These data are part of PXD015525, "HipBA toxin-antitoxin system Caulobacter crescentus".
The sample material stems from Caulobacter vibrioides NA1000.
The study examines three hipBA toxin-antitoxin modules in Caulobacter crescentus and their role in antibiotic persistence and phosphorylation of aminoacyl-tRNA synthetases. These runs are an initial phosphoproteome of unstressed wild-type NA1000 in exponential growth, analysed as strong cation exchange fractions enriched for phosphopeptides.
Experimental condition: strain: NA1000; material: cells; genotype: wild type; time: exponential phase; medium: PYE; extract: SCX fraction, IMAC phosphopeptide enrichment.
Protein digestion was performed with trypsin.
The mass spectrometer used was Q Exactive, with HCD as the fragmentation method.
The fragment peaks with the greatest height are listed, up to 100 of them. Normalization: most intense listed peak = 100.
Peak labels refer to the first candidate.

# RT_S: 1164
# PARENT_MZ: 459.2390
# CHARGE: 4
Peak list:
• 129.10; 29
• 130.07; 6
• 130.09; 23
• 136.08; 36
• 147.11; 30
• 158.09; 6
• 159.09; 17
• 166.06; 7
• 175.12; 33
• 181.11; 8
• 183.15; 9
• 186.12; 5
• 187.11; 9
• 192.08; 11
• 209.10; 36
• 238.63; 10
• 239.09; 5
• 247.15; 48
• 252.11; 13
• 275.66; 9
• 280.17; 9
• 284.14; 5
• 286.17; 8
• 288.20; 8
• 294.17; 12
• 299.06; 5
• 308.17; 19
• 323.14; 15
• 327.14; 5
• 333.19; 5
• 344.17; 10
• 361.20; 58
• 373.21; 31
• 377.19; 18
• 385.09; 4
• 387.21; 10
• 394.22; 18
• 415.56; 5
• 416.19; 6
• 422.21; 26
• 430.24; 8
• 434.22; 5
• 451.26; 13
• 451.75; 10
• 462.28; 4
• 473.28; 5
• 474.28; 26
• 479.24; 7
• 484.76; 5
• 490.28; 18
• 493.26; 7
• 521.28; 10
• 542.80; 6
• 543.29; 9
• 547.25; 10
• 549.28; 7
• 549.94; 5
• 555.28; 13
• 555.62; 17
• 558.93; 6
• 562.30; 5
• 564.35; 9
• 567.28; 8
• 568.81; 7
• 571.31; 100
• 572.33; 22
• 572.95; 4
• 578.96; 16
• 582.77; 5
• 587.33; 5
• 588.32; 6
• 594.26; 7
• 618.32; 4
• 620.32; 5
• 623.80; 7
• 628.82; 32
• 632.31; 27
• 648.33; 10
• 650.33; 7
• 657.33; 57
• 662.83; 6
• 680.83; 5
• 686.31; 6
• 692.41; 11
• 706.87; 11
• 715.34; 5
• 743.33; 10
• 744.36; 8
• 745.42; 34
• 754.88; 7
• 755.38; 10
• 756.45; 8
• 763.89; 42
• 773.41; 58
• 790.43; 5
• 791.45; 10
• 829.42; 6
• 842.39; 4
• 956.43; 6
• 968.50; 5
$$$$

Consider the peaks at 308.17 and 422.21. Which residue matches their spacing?
That is a gap of 114.04, so it matches asparagine (N) (residue mass 114.04).

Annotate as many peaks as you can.
175.12 y1 +R, 361.20 y2 +W, 474.28 y3 +L, 286.17 y4++ +P, 829.42 y6 +EE, 493.26 y7++ +R, 542.80 y8++ +V, 571.31 y9++ +G, 628.82 y10++ +D, 657.33 y11++ +G, 706.87 y12++ +V, 763.89 y13++ +N, 555.28 y14+++ +H, 578.96 y15+++ +A, 308.17 b3 +VAH, 422.21 b4 +N, 521.28 b5 +V, 632.31 b12++, 680.83 b13++ +P, 158.09 y1-NH3, 344.17 y2-NH3, 968.50 y7-NH3, 562.30 y9-H2O++, 648.33 y11-H2O++, 754.88 y13-H2O++, 755.38 y13-NH3++, 623.80 b12-NH3++, 394.22 a4, 181.11 int AH-CO, 209.10 int AH, 252.11 int HN, 323.14 int AHN, 159.09 imm(W), 555.62 y14+++ 13C

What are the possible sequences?
VAHNVGDGVREEPLWR
Conf.: high, 99%
Other candidates: none in contention

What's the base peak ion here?
m/z 571.31, ion y9++, the last 9 residues (GVREEPLWR), charge 2+.

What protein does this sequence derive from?
DUF1287 domain-containing protein (CCNA_01443, A0A0H3C837), residues 181 to 196.

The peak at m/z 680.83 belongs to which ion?
m/z 680.83 = b13++; the first 13 residues (VAHNVGDGVREEP), charge 2+.